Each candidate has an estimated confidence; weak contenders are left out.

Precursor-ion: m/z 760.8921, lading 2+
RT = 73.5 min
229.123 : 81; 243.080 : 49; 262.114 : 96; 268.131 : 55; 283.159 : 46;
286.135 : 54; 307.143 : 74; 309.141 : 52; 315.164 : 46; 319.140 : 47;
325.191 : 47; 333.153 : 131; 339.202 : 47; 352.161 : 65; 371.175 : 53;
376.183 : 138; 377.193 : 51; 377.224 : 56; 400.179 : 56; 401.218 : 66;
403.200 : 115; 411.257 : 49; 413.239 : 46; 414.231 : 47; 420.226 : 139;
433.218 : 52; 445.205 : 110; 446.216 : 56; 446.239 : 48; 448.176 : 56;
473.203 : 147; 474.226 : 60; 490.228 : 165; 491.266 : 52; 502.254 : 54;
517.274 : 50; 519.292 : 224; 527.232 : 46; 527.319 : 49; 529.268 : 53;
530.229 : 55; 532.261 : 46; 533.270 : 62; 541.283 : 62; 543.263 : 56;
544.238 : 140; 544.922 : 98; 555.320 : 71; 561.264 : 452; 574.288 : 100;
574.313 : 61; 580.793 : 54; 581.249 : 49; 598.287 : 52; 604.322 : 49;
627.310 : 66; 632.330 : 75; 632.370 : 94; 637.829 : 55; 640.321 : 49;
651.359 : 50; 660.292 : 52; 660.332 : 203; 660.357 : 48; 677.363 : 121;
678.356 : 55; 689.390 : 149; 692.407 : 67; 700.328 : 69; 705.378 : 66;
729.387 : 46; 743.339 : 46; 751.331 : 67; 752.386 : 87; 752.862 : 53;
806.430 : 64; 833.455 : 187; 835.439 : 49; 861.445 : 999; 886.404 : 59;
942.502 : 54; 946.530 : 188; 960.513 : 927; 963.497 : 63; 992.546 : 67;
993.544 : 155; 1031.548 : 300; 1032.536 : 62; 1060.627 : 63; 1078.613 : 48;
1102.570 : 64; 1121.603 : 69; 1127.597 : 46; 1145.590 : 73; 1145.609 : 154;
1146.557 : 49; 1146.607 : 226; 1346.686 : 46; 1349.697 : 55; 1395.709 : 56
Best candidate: DLFNAVGDGIVLC(cam)K (near certain)
Modified residues: carbamidomethylation on C13; Chemical formula: C67H109N17O21S; Monoisotopic mass: 1519.7705 Da; Share of listed intensity explained: 48%; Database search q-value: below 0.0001; Protein: Plastin-2 (LCP1, P13796); Position in protein: 152-165; Species: Homo sapiens; Precursor neutral mass: 1519.770 Da; Specificity: one end was not made by the enzyme
Explained peaks: 307.143 y2; 420.226 y3; 519.292 y4; 632.370 y5; 689.390 y6; 861.445 y8; 960.513 y9; 1031.548 y10; 1145.590 y11; 376.183 b3; 490.228 b4; 561.264 b5; 660.332 b6; 403.200 y3-NH3; 942.502 y9-H2O; 637.829 y12-H2O 2+; 473.203 b4-NH3; 544.238 b5-NH3; 700.328 b7-NH3; 533.270 a5; 333.153 int FNA; 446.239 int LFNA

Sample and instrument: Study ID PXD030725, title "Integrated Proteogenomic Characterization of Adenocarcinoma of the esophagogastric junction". The sample was obtained from Homo sapiens. The sample: material: esophagogastric junction tissue. enzyme=trypsin. Source instrument: autoflex.